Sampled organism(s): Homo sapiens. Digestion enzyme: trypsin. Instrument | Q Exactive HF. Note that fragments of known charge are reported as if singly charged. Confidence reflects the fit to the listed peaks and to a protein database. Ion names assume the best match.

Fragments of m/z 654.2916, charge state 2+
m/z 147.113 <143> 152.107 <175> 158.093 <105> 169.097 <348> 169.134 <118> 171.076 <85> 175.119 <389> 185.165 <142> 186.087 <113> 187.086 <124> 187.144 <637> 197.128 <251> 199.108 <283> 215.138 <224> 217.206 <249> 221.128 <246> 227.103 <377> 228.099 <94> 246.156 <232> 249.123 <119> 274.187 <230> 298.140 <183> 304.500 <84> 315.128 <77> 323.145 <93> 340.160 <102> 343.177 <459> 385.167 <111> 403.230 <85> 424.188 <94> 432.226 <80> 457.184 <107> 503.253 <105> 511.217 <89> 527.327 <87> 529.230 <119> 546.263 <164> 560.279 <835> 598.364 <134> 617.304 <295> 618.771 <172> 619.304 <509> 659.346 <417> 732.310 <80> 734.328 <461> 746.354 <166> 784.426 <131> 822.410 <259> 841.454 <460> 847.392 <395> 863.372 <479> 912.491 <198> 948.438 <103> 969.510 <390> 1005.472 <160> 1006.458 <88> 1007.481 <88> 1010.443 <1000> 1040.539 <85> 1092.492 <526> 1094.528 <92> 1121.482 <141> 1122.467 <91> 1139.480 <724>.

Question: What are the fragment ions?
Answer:
1010.443	y8
1139.480	y9
619.304	y5
863.372	y7
734.328	y6
175.119	y1
169.097	b2
274.187	y2
298.140	b3
618.771	y10^2
1121.482	y9-18
158.093	y1-17
1122.467	y9-17
403.230	y3

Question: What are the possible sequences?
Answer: APEFEDSEEVR
Chance of being right: 0.99
Could also be: none

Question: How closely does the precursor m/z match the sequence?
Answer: Using the theoretical m/z of 654.2911, one obtains an error of +0.7 ppm.